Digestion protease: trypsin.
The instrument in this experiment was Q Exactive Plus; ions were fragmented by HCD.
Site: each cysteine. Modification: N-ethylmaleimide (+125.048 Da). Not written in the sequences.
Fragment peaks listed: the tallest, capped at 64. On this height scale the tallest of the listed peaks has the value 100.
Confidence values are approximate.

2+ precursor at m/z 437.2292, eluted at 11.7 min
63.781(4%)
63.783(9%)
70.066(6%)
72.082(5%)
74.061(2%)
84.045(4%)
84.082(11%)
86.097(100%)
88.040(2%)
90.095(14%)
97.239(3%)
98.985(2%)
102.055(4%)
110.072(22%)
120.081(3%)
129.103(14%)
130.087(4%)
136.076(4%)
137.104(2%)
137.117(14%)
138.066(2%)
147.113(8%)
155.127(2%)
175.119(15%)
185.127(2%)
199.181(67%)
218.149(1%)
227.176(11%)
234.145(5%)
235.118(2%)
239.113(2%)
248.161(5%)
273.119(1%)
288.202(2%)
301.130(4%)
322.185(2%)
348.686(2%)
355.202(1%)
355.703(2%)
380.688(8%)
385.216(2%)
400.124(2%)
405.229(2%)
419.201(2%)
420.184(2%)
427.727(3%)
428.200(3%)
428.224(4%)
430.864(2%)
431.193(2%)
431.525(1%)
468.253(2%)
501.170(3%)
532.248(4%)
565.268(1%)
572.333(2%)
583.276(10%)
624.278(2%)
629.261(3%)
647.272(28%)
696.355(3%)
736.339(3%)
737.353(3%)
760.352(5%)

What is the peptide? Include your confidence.
LIDM[Oxidation]HTK
Reliability: 99%

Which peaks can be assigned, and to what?
y_1 (147.113); y_2 (248.161); y_3 (385.216); y_4 (532.248); y_5 (647.272); y_6 (760.352); y_6 2+ (380.688); b_2 (227.176); y_1-H2O (129.103); y_1-NH3 (130.087); y_4-CH4SO (468.253); y_5-H2O (629.261); y_6-CH4SO 2+ (348.686); a_2 (199.181); precursor-CH4SO 2+ (405.229); precursor-H2O 2+ (428.224); internal-HT (239.113); internal-DM[Oxidation]H (400.124); Imm-T (74.061); Imm-K-NH3 (84.082); Imm-L/I (86.097); Imm-D (88.040); Imm-H (110.072)

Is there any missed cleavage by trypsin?
Zero.

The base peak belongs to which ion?
The annotation at m/z 86.097 is Imm-L/I, which stands for the immonium ion of leucine or isoleucine.

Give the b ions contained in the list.
b2.